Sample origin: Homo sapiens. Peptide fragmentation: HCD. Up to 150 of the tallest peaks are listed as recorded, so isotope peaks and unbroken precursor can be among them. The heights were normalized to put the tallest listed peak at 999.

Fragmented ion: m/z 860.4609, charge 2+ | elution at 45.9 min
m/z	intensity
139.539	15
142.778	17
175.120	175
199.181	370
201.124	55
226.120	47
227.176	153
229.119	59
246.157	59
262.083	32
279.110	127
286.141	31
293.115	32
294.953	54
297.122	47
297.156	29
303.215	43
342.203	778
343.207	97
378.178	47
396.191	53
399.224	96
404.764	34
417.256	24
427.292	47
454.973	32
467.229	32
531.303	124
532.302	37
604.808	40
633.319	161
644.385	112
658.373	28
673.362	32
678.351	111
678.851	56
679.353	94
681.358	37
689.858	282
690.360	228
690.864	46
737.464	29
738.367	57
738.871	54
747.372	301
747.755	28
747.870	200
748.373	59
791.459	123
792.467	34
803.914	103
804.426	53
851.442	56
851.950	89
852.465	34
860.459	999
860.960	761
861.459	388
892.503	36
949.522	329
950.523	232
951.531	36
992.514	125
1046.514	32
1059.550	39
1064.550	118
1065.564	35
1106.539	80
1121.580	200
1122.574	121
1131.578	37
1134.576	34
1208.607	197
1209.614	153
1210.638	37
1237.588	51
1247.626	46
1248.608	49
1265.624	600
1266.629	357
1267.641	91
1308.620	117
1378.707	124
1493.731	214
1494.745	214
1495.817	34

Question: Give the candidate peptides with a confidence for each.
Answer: IIDLGSGN[Deamidated]GTFLNNKR (confident, 99%)

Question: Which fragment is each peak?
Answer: parent^2 at 860.459 | b3 at 342.203 | parent^2 M+1 at 860.960 | y12 at 1265.624 | parent^2 M+2 at 861.459 | a2 at 199.181 | y12 M+1 at 1266.629 | y8 at 949.522 | y14^2 at 747.372 | y13^2 at 689.858 | y8 M+1 at 950.523 | y13^2 M+1 at 690.360 | y14 M+1 at 1494.745 | y14 at 1493.731 | y10 at 1121.580 | y14^2 M+1 at 747.870 | y11 at 1208.607 | y1 at 175.120 | y12^2 at 633.319 | y11 M+1 at 1209.614 | b2 at 227.176 | y4 at 531.303 | y13 at 1378.707 | y6 at 791.459 | y10 M+1 at 1122.574 | y9 at 1064.550 | y5 at 644.385 | y15^2 at 803.914 | b3 M+1 at 343.207 | internal-IDLG at 399.224 | y12 M+2 at 1267.641 | parent-17^2 at 851.950 | y14^2 M+2 at 748.373 | internal-ID at 229.119 | y14-18^2 at 738.367 | parent-18^2 at 851.442 | internal-ID-28 at 201.124 | y14-18^2 M+1 at 738.871 | y12-17 at 1248.608 | y12-18 at 1247.626 | y13^2 M+2 at 690.864 | y2 at 303.215 | y11^2 at 604.808 | y4 M+1 at 532.302 | y8 M+2 at 951.531 | y7 at 892.503 | y6 M+1 at 792.467 | internal-DLG at 286.141 | y3 at 417.256

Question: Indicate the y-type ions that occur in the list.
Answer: y1, y2, y3, y4, y5, y6, y7, y8, y9, y10, y11, y12, y13, y14 and y15.

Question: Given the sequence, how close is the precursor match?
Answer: We calculate m/z 860.4549, so the error is +7.0 ppm.

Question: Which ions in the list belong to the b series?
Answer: b2 and b3.